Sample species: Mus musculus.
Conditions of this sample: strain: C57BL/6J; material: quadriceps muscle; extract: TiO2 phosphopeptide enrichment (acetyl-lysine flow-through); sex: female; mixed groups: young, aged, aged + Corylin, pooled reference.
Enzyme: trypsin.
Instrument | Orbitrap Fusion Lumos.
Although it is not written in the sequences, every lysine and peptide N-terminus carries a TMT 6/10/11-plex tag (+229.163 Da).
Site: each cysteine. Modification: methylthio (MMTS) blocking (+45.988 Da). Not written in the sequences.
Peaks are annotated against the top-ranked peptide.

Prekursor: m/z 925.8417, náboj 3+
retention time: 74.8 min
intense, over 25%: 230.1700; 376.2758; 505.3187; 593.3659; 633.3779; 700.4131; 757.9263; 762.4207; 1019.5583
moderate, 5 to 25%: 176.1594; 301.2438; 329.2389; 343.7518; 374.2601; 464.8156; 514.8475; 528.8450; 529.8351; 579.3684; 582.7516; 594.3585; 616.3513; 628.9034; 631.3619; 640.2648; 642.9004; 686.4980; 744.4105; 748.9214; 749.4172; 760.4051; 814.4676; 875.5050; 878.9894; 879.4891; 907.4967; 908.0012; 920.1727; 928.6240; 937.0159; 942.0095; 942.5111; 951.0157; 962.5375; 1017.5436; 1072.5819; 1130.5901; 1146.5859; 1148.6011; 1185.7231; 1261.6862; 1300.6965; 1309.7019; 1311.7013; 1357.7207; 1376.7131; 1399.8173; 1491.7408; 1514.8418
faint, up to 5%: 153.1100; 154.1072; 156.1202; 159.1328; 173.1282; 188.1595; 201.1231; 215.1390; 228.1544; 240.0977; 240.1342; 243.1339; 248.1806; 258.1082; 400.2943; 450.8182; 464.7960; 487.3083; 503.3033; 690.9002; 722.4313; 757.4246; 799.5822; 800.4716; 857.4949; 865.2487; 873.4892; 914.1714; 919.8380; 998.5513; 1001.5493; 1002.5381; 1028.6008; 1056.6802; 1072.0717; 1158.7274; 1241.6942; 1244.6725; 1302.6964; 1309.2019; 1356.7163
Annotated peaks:
173.1282 internal SL-CO
201.1231 internal SL
215.1390 internal LE-CO
230.1700 intact tag
240.0977 internal EQ-H2O
243.1339 internal LE
258.1082 internal EQ
301.2438 a1+
329.2389 b1+
343.7518 b2++
376.2758 y1+
400.2943 b3++
464.8156 b4++
487.3083 y2-H2O+
505.3187 y2+
528.8450 b5++
593.3659 b6++
616.3513 y3-NH3+
633.3779 y3+
642.9004 b7++
686.4980 b2+
700.4131 b8++
744.4105 y4-H2O+
748.9214 b9-H2O++
749.4172 b9-NH3++
757.9263 b9++
762.4207 y4+
799.5822 b3+
814.4676 b10++
857.4949 y5-H2O+
875.5050 y5+
878.9894 b11++
879.4891 b11++ isotope
907.4967 b12++
908.0012 b12++ isotope
919.8380 precursor-H2O+++
920.1727 precursor-NH3+++
928.6240 b4+
942.0095 b13-H2O++
942.5111 b13-NH3++
951.0157 b13++
962.5375 y6+
998.5513 b14-H2O++
1001.5493 y7-H2O+
1002.5381 y7-NH3+
1019.5583 y7+
1056.6802 b5+
1072.0717 b15++
1072.5819 b15++ isotope
1130.5901 y8-H2O+
1148.6011 y8+
1185.7231 b6+
1261.6862 y9+
1376.7131 y10+
1399.8173 b8+
1491.7408 y11+
1514.8418 b9+
Suggested sequence: VKLEQQ[Deamidated]VDDLEGSLEQEK 0.99
Modifications: deamidation on Q6
Elemental formula: C112[13C]12H206N25[15N]3O42
Theoretical neutral mass: 2774.5158 Da
Bonds covered: 17 of 17